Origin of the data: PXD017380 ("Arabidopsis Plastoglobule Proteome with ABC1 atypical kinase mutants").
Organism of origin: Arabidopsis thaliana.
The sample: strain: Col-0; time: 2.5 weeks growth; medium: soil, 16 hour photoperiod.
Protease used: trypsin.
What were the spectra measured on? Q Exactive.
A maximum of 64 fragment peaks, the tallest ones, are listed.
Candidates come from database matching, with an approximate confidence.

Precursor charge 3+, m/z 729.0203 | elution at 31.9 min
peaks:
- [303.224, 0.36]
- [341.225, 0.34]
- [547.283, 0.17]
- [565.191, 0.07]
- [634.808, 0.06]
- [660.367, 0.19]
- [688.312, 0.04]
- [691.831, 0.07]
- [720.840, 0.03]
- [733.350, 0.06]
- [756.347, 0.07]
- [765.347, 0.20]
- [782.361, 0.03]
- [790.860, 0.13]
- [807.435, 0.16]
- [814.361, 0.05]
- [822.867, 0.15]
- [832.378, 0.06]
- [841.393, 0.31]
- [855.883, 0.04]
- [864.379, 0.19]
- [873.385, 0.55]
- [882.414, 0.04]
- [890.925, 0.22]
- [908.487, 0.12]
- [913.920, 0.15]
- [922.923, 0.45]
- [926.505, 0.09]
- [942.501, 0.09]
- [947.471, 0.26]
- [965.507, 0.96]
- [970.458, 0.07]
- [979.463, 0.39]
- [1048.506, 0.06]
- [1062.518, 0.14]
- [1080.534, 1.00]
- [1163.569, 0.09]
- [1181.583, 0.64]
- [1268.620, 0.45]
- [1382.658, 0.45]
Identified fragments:
547.283  y4
660.367  y5 +I
807.435  y6 +F
908.487  y7 +T
965.507  y8 +G
1080.534  y9 +N[+0.9840]
1181.583  y10 +T
1268.620  y11 +S
634.808  y11 2+
1382.658  y12 +N
691.831  y12 2+
765.347  y13 2+ +M[+15.9949]
822.867  y14 2+ +D
873.385  y15 2+ +T
922.923  y16 2+ +V
979.463  y17 2+ +L
341.225  b3 +NLL
1062.518  y9-H2O
1163.569  y10-H2O
733.350  y13-CH4SO 2+
756.347  y13-H2O 2+
790.860  y14-CH4SO 2+
814.361  y14-NH3 2+
841.393  y15-CH4SO 2+
864.379  y15-H2O 2+
890.925  y16-CH4SO 2+
913.920  y16-H2O 2+
947.471  y17-CH4SO 2+
970.458  y17-H2O 2+
Rank 1: NLLVTDM[+15.9949]NSTN[+0.9840]GTFIEDKR
Confidence in the match: 99%
Molecular formula: C91H149N25O35S
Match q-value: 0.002